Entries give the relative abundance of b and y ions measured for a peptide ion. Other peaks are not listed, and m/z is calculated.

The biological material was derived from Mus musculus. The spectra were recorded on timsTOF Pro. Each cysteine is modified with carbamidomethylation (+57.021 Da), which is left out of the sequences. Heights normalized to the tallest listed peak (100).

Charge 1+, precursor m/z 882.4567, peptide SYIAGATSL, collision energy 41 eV
(320.182 28) "y3"
(364.187 35) "b3"
(391.219 18) "y4"
(435.224 75) "b4"
(448.240 47) "y5"
(492.245 56) "b5"
(519.277 100) "y6"
(563.282 57) "b6"
(632.361 25) "y7"
(664.330 83) "b7"
(751.362 31) "b8"

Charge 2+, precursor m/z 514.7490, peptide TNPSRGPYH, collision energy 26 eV
(416.193 13) "y3"
(473.214 18) "y4"
(629.315 30) "y5"
(710.358 15) "b7"
(716.347 20) "y6"
(813.400 100) "y7"
(873.421 31) "b8"
(927.443 31) "y8"

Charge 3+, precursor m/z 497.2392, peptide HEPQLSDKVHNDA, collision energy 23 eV
(303.156 53) "b5++"
(319.125 54) "y3"
(456.184 35) "y4"
(468.233 66) "b8++"
(492.220 58) "b4"
(517.767 40) "b9++"
(555.252 56) "y5"
(563.778 32) "y10++"
(586.296 100) "b10++"
(605.304 46) "b5"
(612.304 94) "y11++"
(643.318 53) "b11++"
(676.826 58) "y12++"
(683.347 49) "y6"
(692.336 7) "b6"
(700.831 32) "b12++"
(798.374 52) "y7"
(807.363 18) "b7"
(885.406 54) "y8"
(935.458 32) "b8"
(998.490 37) "y9"